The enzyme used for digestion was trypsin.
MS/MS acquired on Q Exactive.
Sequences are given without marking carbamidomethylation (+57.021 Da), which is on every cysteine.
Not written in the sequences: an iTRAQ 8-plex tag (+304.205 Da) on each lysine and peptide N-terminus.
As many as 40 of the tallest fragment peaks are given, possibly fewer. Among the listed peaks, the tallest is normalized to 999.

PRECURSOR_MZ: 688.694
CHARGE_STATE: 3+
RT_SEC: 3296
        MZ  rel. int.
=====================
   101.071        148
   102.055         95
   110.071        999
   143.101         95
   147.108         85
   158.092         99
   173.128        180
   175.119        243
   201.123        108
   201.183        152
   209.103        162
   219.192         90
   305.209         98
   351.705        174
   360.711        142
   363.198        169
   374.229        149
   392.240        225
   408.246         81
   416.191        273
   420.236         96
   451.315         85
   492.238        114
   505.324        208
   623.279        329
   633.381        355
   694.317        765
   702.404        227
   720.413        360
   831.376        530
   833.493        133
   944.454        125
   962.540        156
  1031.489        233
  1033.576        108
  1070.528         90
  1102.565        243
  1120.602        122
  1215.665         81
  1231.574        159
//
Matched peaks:
ion	m/z
Imm-Q	101.071
Imm-E	102.055
Imm-H	110.071
y1-NH3	158.092
SL-CO internal	173.128
y1	175.119
SL internal	201.123
HA internal	209.103
tag ion	305.209
y3	363.198
b1	392.240
y7 2+	416.191
y4	492.238
b2	505.324
y5	623.279
b3	633.381
y6	694.317
b4-H2O	702.404
b4	720.413
y7	831.376
b5	833.493
y8	944.454
b6	962.540
y9	1031.489
b7	1033.576
b8	1120.602
b9-H2O	1215.665
y11	1231.574
Likeliest peptide: SLQSLEASLHAMESTR
Posterior probability: 0.99
Chemical formula: C79[13C]7H146N25[15N]O30S | Intensity explained: 82% | Bond coverage: 14 of 15 | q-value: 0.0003 | Stretches of unproven order: S14-T15